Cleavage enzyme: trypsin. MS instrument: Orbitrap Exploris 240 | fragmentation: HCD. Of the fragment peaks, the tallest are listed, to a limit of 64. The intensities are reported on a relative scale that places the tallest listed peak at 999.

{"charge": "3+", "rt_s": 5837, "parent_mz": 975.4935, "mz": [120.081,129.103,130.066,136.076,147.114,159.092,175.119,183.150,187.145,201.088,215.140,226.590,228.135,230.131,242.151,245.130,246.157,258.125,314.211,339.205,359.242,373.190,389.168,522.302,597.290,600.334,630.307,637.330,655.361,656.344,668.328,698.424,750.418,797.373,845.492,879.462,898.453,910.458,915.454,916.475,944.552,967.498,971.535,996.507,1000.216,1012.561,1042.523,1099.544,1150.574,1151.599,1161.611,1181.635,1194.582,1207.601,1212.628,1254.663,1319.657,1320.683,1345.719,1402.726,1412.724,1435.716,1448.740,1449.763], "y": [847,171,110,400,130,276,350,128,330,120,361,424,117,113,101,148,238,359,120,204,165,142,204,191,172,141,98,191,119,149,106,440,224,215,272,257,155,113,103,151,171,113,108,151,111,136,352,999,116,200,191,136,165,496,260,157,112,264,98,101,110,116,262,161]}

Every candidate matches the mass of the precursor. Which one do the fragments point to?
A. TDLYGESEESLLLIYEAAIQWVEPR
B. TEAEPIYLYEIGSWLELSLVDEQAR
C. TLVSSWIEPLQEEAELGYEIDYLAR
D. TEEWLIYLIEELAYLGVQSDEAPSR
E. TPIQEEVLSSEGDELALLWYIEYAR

C; TLVSSWIEPLQEEAELGYEIDYLAR. Match counts for b and y ions: 1 for A, 2 for B, 15 for C, 2 for D and 2 for E.

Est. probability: 0.99
Assigned peaks: 136.076: immonium Y; 159.092: immonium W; 175.119: y1; 187.145: a2; 215.140: b2; 246.157: y2; 314.211: b3; 339.205: int. PLQ; 359.242: y3; 522.302: y4; 597.290: int. PLQEE; 637.330: y5; 656.344: b6-H2O; 668.328: int. PLQEEA; 750.418: y6; 879.462: y7; 916.475: b8; 1042.523: y8; 1099.544: y9; 1212.628: y10; 1254.663: b11; 1412.724: y12